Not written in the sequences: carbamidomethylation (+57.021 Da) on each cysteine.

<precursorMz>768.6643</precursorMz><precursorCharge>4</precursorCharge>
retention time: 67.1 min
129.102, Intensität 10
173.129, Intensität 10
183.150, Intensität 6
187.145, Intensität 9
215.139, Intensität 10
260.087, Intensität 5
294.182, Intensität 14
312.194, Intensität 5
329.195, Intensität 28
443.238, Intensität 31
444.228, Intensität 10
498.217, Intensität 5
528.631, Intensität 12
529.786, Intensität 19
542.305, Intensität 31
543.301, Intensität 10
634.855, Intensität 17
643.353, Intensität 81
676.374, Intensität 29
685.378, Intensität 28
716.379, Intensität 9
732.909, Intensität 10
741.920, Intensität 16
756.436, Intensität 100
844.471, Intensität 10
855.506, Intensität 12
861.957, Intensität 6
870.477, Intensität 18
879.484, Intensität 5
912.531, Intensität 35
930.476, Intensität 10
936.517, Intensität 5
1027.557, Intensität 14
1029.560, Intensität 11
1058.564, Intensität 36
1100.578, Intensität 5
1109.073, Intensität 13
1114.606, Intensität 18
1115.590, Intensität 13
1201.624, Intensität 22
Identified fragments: y3 = 329.195, y4 = 443.238, y5 = 542.305, y6 = 643.353, y7 = 756.436, y8 = 855.506, y9 = 912.531, y10 = 1027.557, y12 = 1201.624, b7 = 844.471, b9 = 1058.564, b9^2 = 529.786, b11^2 = 634.855, b12^2 = 685.378, b13^2 = 741.920, b14^3 = 528.631, b16^2 = 879.484, b21^2 = 1109.073, b12-H2O^2 = 676.374, b13-H2O^2 = 732.909, b16-H2O^2 = 870.477, int LT-CO = 187.145, int LT = 215.139, int SDG = 260.087, int PLT-H2O = 294.182, int PLT = 312.194, int PADVD = 498.217
Match: KYRIPADVDPLTITSSLSSDGVLTVNGPR (very high, 99%)
Mods: none
Molecular formula: C134H223N37O45
Backbone bonds with an ion: 16 of 28
From protein: Alpha-crystallin B chain (CRYAB, P02511)
Organism: Homo sapiens
Observed mass: 3070.628 Da

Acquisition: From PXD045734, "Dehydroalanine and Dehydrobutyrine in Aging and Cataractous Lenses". Biological source: Homo sapiens. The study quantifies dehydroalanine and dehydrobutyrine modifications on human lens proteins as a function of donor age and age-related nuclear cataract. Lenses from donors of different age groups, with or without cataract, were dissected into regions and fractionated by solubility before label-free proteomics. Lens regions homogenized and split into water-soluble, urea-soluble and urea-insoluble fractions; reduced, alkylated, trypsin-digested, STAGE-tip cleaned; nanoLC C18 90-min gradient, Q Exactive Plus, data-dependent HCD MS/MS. Recorded for this sample: material: lens fiber cells; extract: urea-insoluble fraction. Cleaved with trypsin. Ions fragmented via HCD.